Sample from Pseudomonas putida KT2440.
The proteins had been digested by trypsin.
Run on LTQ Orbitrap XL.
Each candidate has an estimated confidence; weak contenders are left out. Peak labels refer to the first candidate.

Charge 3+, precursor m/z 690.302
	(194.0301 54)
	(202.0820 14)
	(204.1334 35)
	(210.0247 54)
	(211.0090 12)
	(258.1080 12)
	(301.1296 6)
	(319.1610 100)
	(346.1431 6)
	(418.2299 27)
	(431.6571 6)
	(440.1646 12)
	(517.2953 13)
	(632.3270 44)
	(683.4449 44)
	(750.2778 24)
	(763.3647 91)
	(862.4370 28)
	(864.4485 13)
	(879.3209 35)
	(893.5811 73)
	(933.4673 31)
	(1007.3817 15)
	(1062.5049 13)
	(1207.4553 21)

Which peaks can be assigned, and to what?
- 204.1334: y2
- 319.1610: y3
- 418.2299: y4
- 517.2953: y5
- 632.3270: y6
- 763.3647: y7
- 862.4370: y8
- 933.4673: y9
- 1062.5049: y10
- 301.1296: b2
- 750.2778: b6
- 879.3209: b7
- 440.1646: b7++
- 1007.3817: b8
- 1207.4553: b10
- 431.6571: b7-NH3++
- 258.1080: int EQ
- 346.1431: int VMD

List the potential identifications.
- YHGYDNEQEAVMDVVN(+0.98)GK | 98%

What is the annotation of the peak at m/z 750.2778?
Ion b6 is the peak at m/z 750.2778: the first 6 residues (YHGYDN), charge 1+.

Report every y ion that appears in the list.
y2, y3, y4, y5, y6, y7, y8, y9 and y10.

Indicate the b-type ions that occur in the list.
b2, b6, b7, b8 and b10.